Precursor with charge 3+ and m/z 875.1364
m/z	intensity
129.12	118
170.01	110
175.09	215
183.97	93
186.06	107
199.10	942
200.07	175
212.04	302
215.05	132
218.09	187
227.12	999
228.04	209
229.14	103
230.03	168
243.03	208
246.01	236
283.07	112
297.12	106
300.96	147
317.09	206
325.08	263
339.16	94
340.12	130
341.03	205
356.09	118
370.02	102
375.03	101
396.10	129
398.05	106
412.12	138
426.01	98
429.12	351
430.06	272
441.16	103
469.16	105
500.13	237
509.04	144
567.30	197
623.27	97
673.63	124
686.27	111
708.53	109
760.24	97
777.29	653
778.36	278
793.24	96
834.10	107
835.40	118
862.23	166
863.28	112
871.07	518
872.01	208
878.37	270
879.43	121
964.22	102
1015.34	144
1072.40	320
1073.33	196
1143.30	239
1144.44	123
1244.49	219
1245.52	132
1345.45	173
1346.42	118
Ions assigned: y1 (175.09), y2 (246.01), y3 (317.09), y5 (567.30), y7 (777.29), y8 (878.37), y9 (1015.34), y10 (1072.40), y11 (1143.30), y12 (1244.49), y13 (1345.45), y13(2+) (673.63), y17(2+) (871.07), y19(2+) (964.22), b2 (227.12), b3 (340.12), b4 (469.16), y4-18 (412.12), y7-17 (760.24), a2 (199.10), a4 (441.16), y7 iso1 (778.36), y8 iso1 (879.43), y10 iso1 (1073.33), y11 iso1 (1144.44), y12 iso1 (1245.52), y13 iso1 (1346.42)
Top hit: LLLENNAN(deam)PNLATTAGHTPLHIAAR
Confidence in the match: tentative, 50%
Other candidates: LLLENN(deam)ANPNLATTAGHTPLHIAAR, speculative, 10%; LLLEN(deam)NANPNLATTAGHTPLHIAAR, speculative, 10%; LLLENNANPN(deam)LATTAGHTPLHIAAR, speculative, 10%
Positional isomers that this scan does not fully resolve.
Taxon: Homo sapiens
Precursor neutral mass: 2622.387 Da

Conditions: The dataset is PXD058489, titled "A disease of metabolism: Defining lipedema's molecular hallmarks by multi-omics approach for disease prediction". The sample material stems from Homo sapiens. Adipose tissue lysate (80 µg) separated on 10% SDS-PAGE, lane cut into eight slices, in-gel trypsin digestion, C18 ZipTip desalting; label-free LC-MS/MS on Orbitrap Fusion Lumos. Sample conditions: run type: fraction series; material: subcutaneous adipose tissue; fraction: gel slice 1. Protease for the digest: trypsin. Data were collected on Orbitrap Fusion Lumos. Fragment m/z values are accurate only to about 0.5.